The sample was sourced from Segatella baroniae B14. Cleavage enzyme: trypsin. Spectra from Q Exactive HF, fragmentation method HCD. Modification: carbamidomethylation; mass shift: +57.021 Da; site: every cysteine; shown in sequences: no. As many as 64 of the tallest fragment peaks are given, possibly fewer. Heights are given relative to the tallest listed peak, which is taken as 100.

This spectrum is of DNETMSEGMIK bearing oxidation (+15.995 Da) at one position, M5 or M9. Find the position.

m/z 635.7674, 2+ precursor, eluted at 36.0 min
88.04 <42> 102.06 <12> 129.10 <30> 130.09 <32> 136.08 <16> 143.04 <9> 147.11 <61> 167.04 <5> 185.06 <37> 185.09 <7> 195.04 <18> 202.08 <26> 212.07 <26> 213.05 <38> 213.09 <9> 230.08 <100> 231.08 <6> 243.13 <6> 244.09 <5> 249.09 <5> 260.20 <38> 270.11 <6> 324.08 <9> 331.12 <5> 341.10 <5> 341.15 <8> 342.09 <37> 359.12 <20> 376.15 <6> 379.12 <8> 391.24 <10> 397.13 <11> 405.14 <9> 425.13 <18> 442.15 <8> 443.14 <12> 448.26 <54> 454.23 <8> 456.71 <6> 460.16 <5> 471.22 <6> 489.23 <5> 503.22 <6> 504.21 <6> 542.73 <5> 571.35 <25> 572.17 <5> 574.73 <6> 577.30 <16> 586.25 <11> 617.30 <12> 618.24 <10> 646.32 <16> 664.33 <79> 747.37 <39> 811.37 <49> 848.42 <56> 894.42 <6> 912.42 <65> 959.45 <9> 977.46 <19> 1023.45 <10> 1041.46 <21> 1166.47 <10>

The modification must be on M5, not on M9, to fit y4 at 448.26, y5 at 577.30 and y6 at 664.33. The peptide is DNETM(+15.99)SEGMIK; the site is M5.

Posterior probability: 0.99
Peak annotations: {"88.04": "a1", "102.06": "imm E", "129.10": "y1-18", "130.09": "y1-17", "147.11": "y1", "202.08": "a2", "212.07": "b2-18", "213.05": "b2-17", "230.08": "b2", "244.09": "int. NE", "249.09": "int. TM(+15.99)", "260.20": "y2", "331.12": "a3", "341.10": "b3-18", "342.09": "b3-17", "359.12": "b3", "391.24": "y3", "405.14": "int. SEGM", "442.15": "b4-18", "443.14": "b4-17", "448.26": "y4", "456.71": "y8^2+", "460.16": "b4", "577.30": "y5", "646.32": "y6-18", "664.33": "y6", "747.37": "y7-64", "811.37": "y7", "848.42": "y8-64", "912.42": "y8", "977.46": "y9-64", "1023.45": "y9-18", "1041.46": "y9"}